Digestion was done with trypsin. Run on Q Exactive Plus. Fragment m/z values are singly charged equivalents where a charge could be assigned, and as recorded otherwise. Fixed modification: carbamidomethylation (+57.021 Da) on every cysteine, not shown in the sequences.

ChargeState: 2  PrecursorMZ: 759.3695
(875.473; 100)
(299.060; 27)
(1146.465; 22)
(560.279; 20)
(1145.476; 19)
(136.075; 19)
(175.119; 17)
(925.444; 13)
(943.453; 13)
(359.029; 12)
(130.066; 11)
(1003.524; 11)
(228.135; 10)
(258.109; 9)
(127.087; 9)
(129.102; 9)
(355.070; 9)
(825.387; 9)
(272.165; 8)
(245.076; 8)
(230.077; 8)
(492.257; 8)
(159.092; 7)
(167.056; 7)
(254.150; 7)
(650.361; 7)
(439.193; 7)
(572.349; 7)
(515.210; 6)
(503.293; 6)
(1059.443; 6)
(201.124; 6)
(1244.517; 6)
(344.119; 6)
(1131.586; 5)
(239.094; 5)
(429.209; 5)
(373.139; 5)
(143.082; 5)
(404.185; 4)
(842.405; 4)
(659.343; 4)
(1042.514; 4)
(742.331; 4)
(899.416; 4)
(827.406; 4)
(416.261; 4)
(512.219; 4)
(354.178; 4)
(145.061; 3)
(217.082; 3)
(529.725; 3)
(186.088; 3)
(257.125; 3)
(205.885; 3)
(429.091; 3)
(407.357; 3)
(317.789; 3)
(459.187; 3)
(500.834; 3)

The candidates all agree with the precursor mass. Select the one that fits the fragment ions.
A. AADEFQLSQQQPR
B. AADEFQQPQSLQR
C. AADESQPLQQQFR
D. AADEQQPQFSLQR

Candidate D: AADEQQPQFSLQR. A count of matched b and y ions gives 4 for A, 6 for B, 4 for C and 10 for D.

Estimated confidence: almost certain, 99%
Fragment ions: y1 = 175.119, y3 = 416.261, y4 = 503.293, y5 = 650.361, y7 = 875.473, y8 = 1003.524, y9 = 1131.586, b2 = 143.082, b3 = 258.109, b5 = 515.210, int(QQP) = 354.178